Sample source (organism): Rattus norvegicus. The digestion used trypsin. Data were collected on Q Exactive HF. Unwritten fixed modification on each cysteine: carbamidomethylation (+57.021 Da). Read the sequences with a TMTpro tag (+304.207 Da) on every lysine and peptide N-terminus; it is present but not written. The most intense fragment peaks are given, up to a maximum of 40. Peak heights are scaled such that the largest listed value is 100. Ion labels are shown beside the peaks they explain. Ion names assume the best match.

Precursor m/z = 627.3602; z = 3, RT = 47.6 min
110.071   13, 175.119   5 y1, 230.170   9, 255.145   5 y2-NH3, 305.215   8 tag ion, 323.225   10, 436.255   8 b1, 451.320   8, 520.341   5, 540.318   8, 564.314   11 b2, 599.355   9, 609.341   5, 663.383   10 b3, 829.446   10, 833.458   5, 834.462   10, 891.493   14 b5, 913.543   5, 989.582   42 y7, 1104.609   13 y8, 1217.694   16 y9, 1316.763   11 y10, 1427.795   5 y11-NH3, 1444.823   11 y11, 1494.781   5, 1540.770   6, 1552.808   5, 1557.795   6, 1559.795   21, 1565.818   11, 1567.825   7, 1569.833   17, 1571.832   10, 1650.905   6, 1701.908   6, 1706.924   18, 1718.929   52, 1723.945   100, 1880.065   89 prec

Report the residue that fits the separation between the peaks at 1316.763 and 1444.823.
The spacing of 128.060 matches glutamine (Q), whose residue mass is 128.059.

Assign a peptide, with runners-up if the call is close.
1) MQVLN[+0.9840]GNGGKPR (secure)

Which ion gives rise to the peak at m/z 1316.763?
Assignment for m/z 1316.763: y10, i.e. the last 10 residues (VLNGNGGKPR), charge 1+.

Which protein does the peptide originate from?
Connector enhancer of kinase suppressor of ras 2 (Cnksr2, Q9Z1T4), residues 832 to 843.